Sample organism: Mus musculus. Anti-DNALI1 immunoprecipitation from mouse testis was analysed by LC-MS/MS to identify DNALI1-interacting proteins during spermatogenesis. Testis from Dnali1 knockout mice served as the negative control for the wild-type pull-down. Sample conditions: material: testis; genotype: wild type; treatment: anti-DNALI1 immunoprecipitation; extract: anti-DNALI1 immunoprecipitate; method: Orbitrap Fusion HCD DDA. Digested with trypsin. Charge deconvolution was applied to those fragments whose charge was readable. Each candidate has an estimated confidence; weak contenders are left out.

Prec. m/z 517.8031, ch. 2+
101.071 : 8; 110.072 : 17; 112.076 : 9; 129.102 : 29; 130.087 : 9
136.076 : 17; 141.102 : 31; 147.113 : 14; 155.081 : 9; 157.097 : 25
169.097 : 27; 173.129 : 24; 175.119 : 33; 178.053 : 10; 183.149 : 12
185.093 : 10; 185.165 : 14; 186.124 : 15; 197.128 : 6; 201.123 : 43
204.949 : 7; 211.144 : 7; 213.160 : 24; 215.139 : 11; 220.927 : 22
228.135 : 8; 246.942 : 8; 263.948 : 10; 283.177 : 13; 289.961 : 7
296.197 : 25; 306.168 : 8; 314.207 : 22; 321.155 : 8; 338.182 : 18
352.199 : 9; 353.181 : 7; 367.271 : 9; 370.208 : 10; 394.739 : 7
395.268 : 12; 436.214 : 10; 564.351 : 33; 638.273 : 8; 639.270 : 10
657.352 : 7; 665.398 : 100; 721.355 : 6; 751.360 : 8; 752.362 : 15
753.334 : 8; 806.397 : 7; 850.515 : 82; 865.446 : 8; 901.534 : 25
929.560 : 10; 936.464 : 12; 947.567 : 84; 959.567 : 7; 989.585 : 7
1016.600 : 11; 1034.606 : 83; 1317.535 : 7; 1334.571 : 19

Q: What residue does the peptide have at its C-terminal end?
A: It is arginine (R).

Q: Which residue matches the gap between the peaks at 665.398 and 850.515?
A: Here the gap is 185.117, a match for lysine (K) with carbamidomethylation with its residue mass of 185.116.

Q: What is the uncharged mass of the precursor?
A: Computed: 1033.592 Da. Method: (m/z − 1.00728) × 2.

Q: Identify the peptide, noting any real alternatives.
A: SPK[+57.0215]TLIYR
Estimated probability: 85%
Other possibilities: SPK[+57.0215]TLLYR (prob. 5%)
I/L variants: identical fragment masses.

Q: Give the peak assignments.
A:
175.12,y1
338.18,y2
564.35,y4
665.40,y5
850.52,y6
947.57,y7
185.09,b2
370.21,b3
321.16,y2-NH3
929.56,y7-H2O
352.20,b3-H2O
353.18,b3-NH3
157.10,a2
1034.61,precursor
136.08,Y immonium